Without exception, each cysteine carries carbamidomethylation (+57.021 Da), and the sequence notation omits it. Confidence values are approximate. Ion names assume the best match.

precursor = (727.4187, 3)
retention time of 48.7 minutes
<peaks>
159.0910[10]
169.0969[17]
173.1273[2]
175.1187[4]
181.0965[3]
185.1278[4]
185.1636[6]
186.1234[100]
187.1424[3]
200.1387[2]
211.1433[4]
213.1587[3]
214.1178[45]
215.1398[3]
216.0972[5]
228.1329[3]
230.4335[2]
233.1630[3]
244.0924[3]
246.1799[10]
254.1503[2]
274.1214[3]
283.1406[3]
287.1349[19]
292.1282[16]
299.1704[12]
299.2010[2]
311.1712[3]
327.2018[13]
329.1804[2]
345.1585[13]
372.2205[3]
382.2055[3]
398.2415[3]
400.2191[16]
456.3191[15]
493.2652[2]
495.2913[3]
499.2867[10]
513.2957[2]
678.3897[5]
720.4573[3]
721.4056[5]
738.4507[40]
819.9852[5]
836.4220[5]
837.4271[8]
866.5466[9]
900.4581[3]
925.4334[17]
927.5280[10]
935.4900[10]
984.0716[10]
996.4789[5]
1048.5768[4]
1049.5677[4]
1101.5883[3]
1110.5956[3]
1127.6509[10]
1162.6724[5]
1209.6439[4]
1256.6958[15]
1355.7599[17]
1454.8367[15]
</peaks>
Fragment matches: 185.1278 is AL internal, 185.1636 is VI-CO internal, 186.1234 is a2, 187.1424 is IT-CO internal, 211.1433 is PI internal, 213.1587 is VI internal, 214.1178 is b2, 215.1398 is IT internal, 216.0972 is TN internal, 244.0924 is EN internal, 246.1799 is y2, 283.1406 is PGQ internal, 287.1349 is TNA internal, 299.1704 is NAL internal, 311.1712 is ITN-H2O internal, 327.2018 is b3, 329.1804 is ITN internal, 398.2415 is NALV internal, 400.2191 is ITNA internal, 456.3191 is y4, 678.3897 is y12^2, 721.4056 is p-H2O^3, 738.4507 is y7, 819.9852 is y15^2, 866.5466 is y8, 927.5280 is y17^2, 984.0716 is y18^2, 1127.6509 is y10, 1256.6958 is y11, 1355.7599 is y12, 1454.8367 is y13
Best hit: NVITNALVVENFKPGQPIVK
Est. probability: 0.99
Other candidates: nothing close
Formula: C100H166N26O28 | Theoretical neutral mass: 2179.2365 Da | Intensity explained: 69% | Backbone bonds with an ion: 11 of 19 | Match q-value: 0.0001 | Protein: cGMP-dependent protein kinase (PKG, Q8MMZ7) | Order not shown by the fragments: N1-V2, T4-N5, A6-L7, N11-F12, P14-Q16, P17-I18, V19-K20

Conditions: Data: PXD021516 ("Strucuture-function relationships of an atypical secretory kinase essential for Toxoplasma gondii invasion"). Origin (species): Toxoplasma gondii GT1. Proteins were subjected to digestion with trypsin. Analysis was carried out on Q Exactive Plus.